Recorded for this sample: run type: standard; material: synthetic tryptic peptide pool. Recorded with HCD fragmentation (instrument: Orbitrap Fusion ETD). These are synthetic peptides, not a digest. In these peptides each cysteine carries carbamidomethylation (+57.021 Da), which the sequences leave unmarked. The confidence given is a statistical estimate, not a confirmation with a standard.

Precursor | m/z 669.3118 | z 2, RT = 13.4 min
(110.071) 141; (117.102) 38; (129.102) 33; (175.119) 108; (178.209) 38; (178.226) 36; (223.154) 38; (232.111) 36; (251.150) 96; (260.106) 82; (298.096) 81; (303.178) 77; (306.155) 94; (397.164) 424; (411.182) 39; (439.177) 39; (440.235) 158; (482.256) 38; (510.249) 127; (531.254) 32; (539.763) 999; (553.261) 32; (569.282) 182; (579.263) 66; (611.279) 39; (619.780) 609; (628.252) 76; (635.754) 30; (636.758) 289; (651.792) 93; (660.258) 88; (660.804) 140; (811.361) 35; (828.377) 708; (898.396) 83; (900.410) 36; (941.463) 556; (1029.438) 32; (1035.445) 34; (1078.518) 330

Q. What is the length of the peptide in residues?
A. The peptide is 10 residues long.

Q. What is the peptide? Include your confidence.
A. {"VCHLCVEHQR": "99%"}

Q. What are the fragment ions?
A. y1 +R = 175.119 | y2 +Q = 303.178 | y3 +H = 440.235 | y4 +E = 569.282 | y6 +CV = 828.377 | y7 +L = 941.463 | y8 +H = 1078.518 | y8²⁺ = 539.763 | y9²⁺ +C = 619.780 | b2 +VC = 260.106 | b3 +H = 397.164 | b4 +L = 510.249 | b7 +CVE = 898.396 | b8 +H = 1035.445 | y8-NH3²⁺ = 531.254 | a2 = 232.111 | a4 = 482.256 | p-NH3²⁺ = 660.804 | internal HL-CO = 223.154 | internal HL = 251.150 | internal CH = 298.096 | internal CHL = 411.182 | imm. H = 110.071

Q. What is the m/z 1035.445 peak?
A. m/z 1035.445 is due to b8, that is, the first 8 residues (VCHLCVEH), charge 1+.

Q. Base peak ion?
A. m/z 539.763 = y8²⁺; the last 8 residues (HLCVEHQR), charge 2+.